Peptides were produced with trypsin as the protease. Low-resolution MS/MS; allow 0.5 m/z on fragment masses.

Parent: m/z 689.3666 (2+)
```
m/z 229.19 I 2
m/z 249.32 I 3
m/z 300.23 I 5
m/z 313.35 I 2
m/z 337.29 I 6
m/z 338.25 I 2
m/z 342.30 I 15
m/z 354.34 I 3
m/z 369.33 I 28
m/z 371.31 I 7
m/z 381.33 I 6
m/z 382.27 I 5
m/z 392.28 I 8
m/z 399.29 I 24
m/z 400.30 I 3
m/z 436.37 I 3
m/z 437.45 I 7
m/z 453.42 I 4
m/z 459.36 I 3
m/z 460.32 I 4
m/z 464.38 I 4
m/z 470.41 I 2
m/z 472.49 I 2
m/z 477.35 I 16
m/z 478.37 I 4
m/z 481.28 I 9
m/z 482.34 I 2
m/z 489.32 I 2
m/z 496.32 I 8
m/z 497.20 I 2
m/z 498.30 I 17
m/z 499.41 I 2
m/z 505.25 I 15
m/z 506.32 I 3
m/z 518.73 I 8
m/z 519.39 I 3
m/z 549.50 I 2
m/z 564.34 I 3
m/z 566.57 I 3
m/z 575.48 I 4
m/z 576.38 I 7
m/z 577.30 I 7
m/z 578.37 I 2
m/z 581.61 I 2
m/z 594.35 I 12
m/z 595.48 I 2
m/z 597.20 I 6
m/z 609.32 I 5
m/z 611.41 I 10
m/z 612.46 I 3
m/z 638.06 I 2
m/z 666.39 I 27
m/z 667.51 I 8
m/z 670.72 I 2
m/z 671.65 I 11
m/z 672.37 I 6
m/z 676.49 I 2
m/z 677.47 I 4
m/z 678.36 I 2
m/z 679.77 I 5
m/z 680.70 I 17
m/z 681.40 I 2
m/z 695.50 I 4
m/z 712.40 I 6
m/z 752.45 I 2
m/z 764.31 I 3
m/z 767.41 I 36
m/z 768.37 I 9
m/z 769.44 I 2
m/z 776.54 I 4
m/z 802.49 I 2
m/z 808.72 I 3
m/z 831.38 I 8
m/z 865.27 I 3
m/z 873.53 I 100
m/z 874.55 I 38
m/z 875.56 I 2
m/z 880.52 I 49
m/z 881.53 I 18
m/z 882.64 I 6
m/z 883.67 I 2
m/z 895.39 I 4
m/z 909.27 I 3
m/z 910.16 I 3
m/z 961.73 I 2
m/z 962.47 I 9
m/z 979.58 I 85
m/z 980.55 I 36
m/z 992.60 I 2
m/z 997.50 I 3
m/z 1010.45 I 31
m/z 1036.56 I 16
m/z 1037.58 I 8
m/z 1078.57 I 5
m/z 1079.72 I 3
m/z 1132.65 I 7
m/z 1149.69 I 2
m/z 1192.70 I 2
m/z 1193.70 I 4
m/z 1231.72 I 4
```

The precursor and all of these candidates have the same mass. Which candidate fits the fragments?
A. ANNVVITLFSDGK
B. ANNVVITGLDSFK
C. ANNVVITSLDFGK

B
Count of matched b and y ions: 13 for A, 19 for B and 13 for C.

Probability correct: 0.90
Labelled peaks: y4 496.32, y5 609.32, y6 666.39, y7 767.41, y8 880.52, y9 979.58, y10 1078.57, b3 300.23, b4 399.29, b5 498.30, b6 611.41, b7 712.40, b10 997.50, b12 1231.72, y9-NH3 962.47, b5-NH3 481.28, b6-NH3 594.35, b7-NH3 695.50, b8-NH3 752.45, a4 371.31, precursor-H2O++ 680.70, b4 isotope 400.30, b5-NH3 isotope 482.34, y4 isotope 497.20, b5 isotope 499.41, b6-NH3 isotope 595.48, b6 isotope 612.46, y6 isotope 667.51, y7 isotope 768.37, y8 isotope 881.53, y9 isotope 980.55, y10 isotope 1079.72